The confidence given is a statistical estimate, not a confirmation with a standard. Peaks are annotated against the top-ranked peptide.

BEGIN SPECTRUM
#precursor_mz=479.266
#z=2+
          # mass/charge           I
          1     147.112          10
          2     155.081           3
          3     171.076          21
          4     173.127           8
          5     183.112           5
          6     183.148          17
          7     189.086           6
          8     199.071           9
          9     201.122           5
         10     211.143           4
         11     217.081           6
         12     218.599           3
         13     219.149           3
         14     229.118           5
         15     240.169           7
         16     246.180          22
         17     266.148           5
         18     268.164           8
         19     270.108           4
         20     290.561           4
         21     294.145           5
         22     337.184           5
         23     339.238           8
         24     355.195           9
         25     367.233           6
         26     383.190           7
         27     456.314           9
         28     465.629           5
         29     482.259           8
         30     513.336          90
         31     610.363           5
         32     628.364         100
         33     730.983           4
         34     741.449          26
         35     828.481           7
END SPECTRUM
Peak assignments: 147.112 = y1 +K, 246.180 = y2 +V, 456.314 = y4 +PI, 513.336 = y5 +G, 628.364 = y6 +D, 741.449 = y7 +L, 828.481 = y8 +S, 217.081 = b2 +ES, 199.071 = b2-H2O, 189.086 = a2, 155.081 = int GP, 173.127 = int SL-CO, 183.112 = int SL-H2O, 183.148 = int PI-CO, 201.122 = int SL, 211.143 = int PI, 229.118 = int LD, 268.164 = int GPI, 270.108 = int DGP, 367.233 = int GPIV, 383.190 = int LDGP
Best candidate: ESLDGPIVK [confident]
Modified residues: none; Matched intensity: 80%; Bonds covered: 7 of 8; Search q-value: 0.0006; Order not fixed by the main ion series: P6-I7

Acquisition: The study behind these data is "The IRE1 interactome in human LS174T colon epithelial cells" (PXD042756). Source organism: Homo sapiens. Sample details: strain: LS174T; material: colon epithelial cell line. Protein digestion was performed with trypsin. Spectra from Q Exactive. Fragment m/z values are singly charged equivalents where a charge could be assigned, and as recorded otherwise.